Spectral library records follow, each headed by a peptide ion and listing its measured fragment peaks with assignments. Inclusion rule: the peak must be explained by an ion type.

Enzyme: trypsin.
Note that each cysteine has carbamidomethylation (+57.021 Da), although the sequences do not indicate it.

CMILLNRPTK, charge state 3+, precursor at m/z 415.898
[
87.056 : 58 <immonium N>,
104.053 : 49 <immonium M>,
129.102 : 600 <y1-H2O>,
130.087 : 393 <y1-NH3>,
133.043 : 395 <a1>,
147.113 : 432 <y1>,
264.083 : 508 <a2>,
292.078 : 274 <b2>,
327.201 : 46 <y3-H2O>,
358.216 : 52 <internal-MIL>,
364.724 : 269 <y6(2+)>,
405.165 : 92 <b3>,
421.266 : 638 <y7(2+)>,
477.807 : 302 <y8(2+)>,
518.248 : 55 <b4>,
543.328 : 248 <y9(2+)>,
598.335 : 79 <y5-NH3>,
615.356 : 606 <y5>,
711.414 : 163 <y6-NH3>,
728.439 : 999 <y6>,
841.521 : 591 <y7>
]
P(correct): 99%

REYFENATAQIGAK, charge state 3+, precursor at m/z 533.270
[
120.081 : 899 <immonium F>,
129.103 : 999 <y1-H2O>,
130.087 : 579 <y1-NH3>,
136.076 : 493 <immonium Y>,
147.113 : 613 <y1>,
200.103 : 302 <internal-AQ>,
201.123 : 98 <y2-NH3>,
275.172 : 199 <y3>,
286.155 : 117 <b2>,
388.258 : 219 <y4>,
449.214 : 512 <b3>,
587.352 : 652 <y6>,
596.283 : 295 <b4>,
688.401 : 706 <y7>,
725.325 : 694 <b5>,
839.371 : 806 <b6>,
856.452 : 173 <y9-NH3>,
873.483 : 156 <y9>
]
P(correct): 99%

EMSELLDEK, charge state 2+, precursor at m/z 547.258
[
84.045 : 396 <immonium E-H2O>,
84.081 : 302 <immonium K-NH3>,
86.097 : 467 <immonium L/I>,
102.055 : 458 <a1>,
104.053 : 120 <immonium M>,
129.102 : 389 <y1-H2O>,
130.086 : 280 <y1-NH3>,
147.113 : 464 <y1>,
189.087 : 321 <internal-SE-CO>,
199.071 : 527 <internal-SE-H2O>,
199.180 : 73 <internal-LL-CO>,
201.123 : 31 <internal-LD-CO>,
215.139 : 35 <internal-EL-CO>,
217.082 : 886 <internal-SE>,
219.079 : 23 <internal-MS>,
227.174 : 27 <internal-LL>,
229.118 : 89 <internal-LD>,
233.095 : 858 <a2>,
243.079 : 179 <b2-H2O>,
243.134 : 37 <internal-EL>,
245.077 : 42 <internal-DE>,
258.145 : 688 <y2-H2O>,
261.091 : 123 <b2>,
276.155 : 980 <y2>,
312.154 : 70 <internal-SEL-H2O>,
330.112 : 314 <b3-H2O>,
330.166 : 280 <internal-SEL>,
342.202 : 121 <internal-LLD>,
358.160 : 24 <internal-LDE>,
373.173 : 69 <y3-H2O>,
391.182 : 917 <y3>,
408.214 : 85 <y7-H2O(2+)>,
443.249 : 72 <internal-SELL>,
459.154 : 264 <b4-H2O>,
471.244 : 30 <internal-ELLD>,
486.258 : 30 <y4-H2O>,
504.266 : 971 <y4>,
572.237 : 26 <b5-H2O>,
599.337 : 40 <y5-H2O>,
617.351 : 999 <y5>,
728.378 : 120 <y6-H2O>,
746.392 : 275 <y6>,
815.411 : 80 <y7-H2O>,
833.425 : 752 <y7>
]
P(correct): 99%

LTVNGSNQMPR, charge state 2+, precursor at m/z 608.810
[
84.045 : 90 <immonium Q-NH3>,
86.097 : 812 <immonium L/I>,
101.072 : 58 <immonium Q>,
173.129 : 424 <internal-TV-CO>,
175.120 : 74 <y1>,
187.145 : 649 <a2>,
197.129 : 579 <b2-H2O>,
201.124 : 94 <internal-TV>,
214.119 : 116 <internal-VN>,
215.139 : 581 <b2>,
255.146 : 89 <y2-NH3>,
272.171 : 691 <y2>,
296.198 : 369 <b3-H2O>,
403.214 : 200 <y3>,
452.210 : 72 <y8(2+)>,
493.236 : 99 <y9-NH3(2+)>,
645.312 : 287 <y5>,
732.346 : 276 <y6>,
789.367 : 731 <y7>,
886.382 : 185 <y8-NH3>,
903.412 : 999 <y8>,
1002.483 : 368 <y9>
]
P(correct): 99%

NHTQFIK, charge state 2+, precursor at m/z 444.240
[
84.081 : 468 <immonium K-NH3>,
86.096 : 999 <immonium L/I>,
87.055 : 38 <a1>,
110.071 : 294 <immonium H>,
120.081 : 509 <immonium F>,
129.102 : 597 <y1-H2O>,
130.086 : 668 <y1-NH3>,
147.113 : 816 <y1>,
224.114 : 119 <a2>,
230.113 : 179 <internal-TQ>,
235.083 : 517 <b2-NH3>,
252.109 : 602 <b2>,
260.197 : 178 <y2>,
353.157 : 62 <b3>,
377.185 : 133 <internal-TQF>,
407.264 : 111 <y3>,
435.235 : 57 <precursor-H2O(2+)>,
463.204 : 90 <b4-H2O>,
464.192 : 99 <b4-NH3>,
481.213 : 247 <b4>,
611.256 : 113 <b5-NH3>,
628.282 : 237 <b5>,
636.372 : 367 <y5>,
755.422 : 258 <y6-H2O>,
773.430 : 219 <y6>,
887.471 : 207 <precursor>
]
P(correct): 99%